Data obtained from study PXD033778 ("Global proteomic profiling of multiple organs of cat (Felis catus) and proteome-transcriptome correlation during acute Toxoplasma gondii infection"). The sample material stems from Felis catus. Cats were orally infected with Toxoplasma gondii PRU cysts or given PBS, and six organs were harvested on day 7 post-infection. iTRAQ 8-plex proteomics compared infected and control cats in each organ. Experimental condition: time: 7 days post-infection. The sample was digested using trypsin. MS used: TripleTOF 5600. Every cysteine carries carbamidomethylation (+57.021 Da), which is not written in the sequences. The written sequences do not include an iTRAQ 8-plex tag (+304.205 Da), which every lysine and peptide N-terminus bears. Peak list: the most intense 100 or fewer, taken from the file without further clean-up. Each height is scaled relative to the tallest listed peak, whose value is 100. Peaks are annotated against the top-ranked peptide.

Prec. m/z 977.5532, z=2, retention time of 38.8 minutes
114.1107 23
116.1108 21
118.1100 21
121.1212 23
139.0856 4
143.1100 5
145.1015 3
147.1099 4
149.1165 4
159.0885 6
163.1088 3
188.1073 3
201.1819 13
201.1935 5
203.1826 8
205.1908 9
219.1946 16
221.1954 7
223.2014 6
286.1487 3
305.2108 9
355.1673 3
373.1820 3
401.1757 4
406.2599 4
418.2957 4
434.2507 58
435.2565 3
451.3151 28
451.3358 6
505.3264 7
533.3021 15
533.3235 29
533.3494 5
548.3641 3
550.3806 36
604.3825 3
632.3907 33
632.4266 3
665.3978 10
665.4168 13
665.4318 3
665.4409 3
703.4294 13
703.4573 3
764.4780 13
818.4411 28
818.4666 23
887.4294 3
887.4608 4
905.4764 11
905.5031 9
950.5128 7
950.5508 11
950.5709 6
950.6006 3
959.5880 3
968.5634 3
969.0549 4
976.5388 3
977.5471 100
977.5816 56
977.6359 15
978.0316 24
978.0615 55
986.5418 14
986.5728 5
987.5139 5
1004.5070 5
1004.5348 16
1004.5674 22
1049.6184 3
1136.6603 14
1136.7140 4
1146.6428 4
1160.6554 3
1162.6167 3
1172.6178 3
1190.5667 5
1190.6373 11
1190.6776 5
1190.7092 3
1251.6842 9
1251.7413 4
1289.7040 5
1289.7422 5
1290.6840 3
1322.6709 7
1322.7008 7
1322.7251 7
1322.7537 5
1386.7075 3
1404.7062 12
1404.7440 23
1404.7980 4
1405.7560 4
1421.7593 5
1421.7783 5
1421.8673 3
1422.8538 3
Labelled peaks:
451.32: y1
550.38: y2
665.42: y3
764.48: y4
950.57: y5
1049.62: y6
1136.66: y7
1251.68: y8
1322.73: y9
1421.78: y10
434.25: b1
533.32: b2
632.39: b3
703.43: b4
818.47: b5
905.48: b6
1004.57: b7
1190.64: b8
1289.70: b9
1404.74: b10
533.35: y2-NH3
887.46: b6-H2O
986.54: b7-H2O
1172.62: b8-H2O
1386.71: b10-H2O
406.26: a1
505.33: a2
968.56: prec-H2O 2+
969.05: prec-NH3 2+
305.21: intact tag
114.11: reporter
116.11: reporter
118.11: reporter
121.12: reporter
435.26: b1 iso1
1405.76: b10 iso1
What it could be:
1. EVVADSVWVDVK 0.99
Chemical formula: C75[13C]14H144N20[15N]2O26 | Calculated monoisotopic mass: 1953.1033 Da | Cleavages seen: 11 of 11 | Order not fixed by the main ion series: none